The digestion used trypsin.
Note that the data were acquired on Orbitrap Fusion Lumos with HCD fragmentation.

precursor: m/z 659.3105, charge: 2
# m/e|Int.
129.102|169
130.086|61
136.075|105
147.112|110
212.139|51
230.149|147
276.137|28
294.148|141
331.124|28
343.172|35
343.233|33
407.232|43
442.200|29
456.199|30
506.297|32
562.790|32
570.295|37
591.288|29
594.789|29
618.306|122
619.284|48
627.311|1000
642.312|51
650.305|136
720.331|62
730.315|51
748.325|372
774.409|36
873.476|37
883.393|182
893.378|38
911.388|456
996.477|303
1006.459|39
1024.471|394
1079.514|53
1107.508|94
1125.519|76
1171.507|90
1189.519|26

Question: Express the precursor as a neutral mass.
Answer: The expression (m/z − 1.00728) × 2 evaluates to 1316.606 Da.

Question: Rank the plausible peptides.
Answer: EGREFEYLM[Oxidation]K
Posterior probability: 0.99

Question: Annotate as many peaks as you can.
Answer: prec-CH4SO 2+ 627.311 | b7 911.388 | b8 1024.471 | b6 748.325 | a8 996.477 | a7 883.393 | y1-H2O 129.102 | y2-CH4SO 230.149 | y2 294.148 | prec-H2O 2+ 650.305 | y1 147.112 | imm(Y) 136.075 | b9-CH4SO 1107.508 | b9 1171.507 | a6 720.331 | y1-NH3 130.086 | b6-H2O 730.315 | b5 619.284 | y3 407.232 | b8-H2O 1006.459 | b7-H2O 893.378 | y4 570.295 | b3 343.172 | y3-CH4SO 343.233 | y9-CH4SO 2+ 562.790 | y4-CH4SO 506.297 | b7 2+ 456.199 | y9 2+ 594.789 | a5 591.288 | y2-H2O 276.137

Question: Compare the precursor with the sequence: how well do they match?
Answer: The theoretical m/z is 659.3108, which gives an error of -0.5 ppm.

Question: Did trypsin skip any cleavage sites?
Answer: 1 found, after R3.

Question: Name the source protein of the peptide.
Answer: Forkhead box protein K2 (FOXK2, Q01167), residues 41 to 50.

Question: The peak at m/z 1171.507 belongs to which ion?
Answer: The peak at m/z 1171.507 comes from b9, that is, the first 9 residues (EGREFEYLM), charge 1+.